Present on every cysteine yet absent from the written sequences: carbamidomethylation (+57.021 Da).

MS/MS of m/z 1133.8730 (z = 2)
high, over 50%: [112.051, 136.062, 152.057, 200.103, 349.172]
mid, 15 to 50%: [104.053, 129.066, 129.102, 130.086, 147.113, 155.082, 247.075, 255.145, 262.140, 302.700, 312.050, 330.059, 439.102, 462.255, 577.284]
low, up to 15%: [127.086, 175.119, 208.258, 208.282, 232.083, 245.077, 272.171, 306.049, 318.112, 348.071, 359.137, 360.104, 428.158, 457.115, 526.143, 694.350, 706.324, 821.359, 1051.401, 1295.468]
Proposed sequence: AGAMDEDS[Phospho]DDEDDDEDISDK (prob. 0.99)
Mods: phosphorylation on S8
Monoisotopic mass: 2265.7264 Da
Mass error: +2.2 ppm
Explained intensity: 39%
Bond coverage: 11 of 19
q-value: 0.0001
From protein: DUF7918 domain-containing protein (NCU04761, Q7S692)
Neutral mass: 2265.731 Da
Order not shown by the fragments: A1-G2, M4-D9, D10-E11
Assigned peaks:
y1 147.11
y2 262.14
y3 349.17
y4 462.26
y5 577.28
y6 706.32
y7 821.36
y9 1051.40
y11 1295.47
b2 129.07
b3 200.10
y1-H2O 129.10
y1-NH3 130.09
b5-H2O 428.16
int(AMD) 318.11
int(DED) 360.10
Imm-M 104.05

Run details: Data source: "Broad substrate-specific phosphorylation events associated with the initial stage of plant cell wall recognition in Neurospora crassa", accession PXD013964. The origin of the sample is Neurospora crassa. Conditions of this sample: strain: FGSC 2489; genotype: wild type; medium: Vogel's salts, pre-grown on 2% sucrose; treatment: D-xylose; dose: 2 mM; time: 2 minute; extract: IMAC phosphopeptide enrichment. Cleaved with trypsin. MS/MS acquired on Q Exactive.